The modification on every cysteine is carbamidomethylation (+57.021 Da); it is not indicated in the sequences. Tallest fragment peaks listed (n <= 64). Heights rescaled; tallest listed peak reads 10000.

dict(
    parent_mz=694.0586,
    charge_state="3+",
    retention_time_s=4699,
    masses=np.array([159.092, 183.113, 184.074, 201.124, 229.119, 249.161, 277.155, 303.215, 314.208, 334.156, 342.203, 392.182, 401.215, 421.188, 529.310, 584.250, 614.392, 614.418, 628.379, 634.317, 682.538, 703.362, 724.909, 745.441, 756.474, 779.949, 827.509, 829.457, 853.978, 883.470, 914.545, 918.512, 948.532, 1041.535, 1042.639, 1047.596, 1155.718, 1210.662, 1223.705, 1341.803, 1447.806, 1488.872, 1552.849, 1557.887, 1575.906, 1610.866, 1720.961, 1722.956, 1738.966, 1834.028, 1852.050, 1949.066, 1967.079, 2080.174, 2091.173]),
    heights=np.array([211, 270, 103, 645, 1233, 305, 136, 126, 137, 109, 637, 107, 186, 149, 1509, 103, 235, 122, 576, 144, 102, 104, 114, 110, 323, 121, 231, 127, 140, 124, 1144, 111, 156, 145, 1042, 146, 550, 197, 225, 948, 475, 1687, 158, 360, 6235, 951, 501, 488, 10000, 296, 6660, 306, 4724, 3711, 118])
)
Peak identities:
Imm-W	159.09
a2	201.12
b2	229.12
int IY-CO	249.16
int IY	277.16
y2	303.22
a3	314.21
int FW	334.16
b3	342.20
int DIY	392.18
int SFW	421.19
y4	529.31
int YSFW	584.25
y5	628.38
y6	756.47
y13-NH3++	779.95
y7	827.51
y8	914.55
y9	1042.64
y10	1155.72
y11	1341.80
y12	1488.87
y13-H2O	1557.89
y13	1575.91
y14-H2O	1720.96
y14	1738.97
y15-H2O	1834.03
y15	1852.05
y16-H2O	1949.07
y16	1967.08
parent	2080.17
Candidate: LDIYSFWLKSAKVPERK [0.99]
Modified residues: none; Mass error: +1.1 ppm; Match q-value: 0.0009; From protein: Nucleolar and coiled-body phosphoprotein 1 (NOLC1, Q14978); Position in protein: 51-67; Precursor neutral mass: 2079.154 Da

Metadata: Species of origin: Homo sapiens. No protease was added before measurement. The instrument was Q Exactive HF.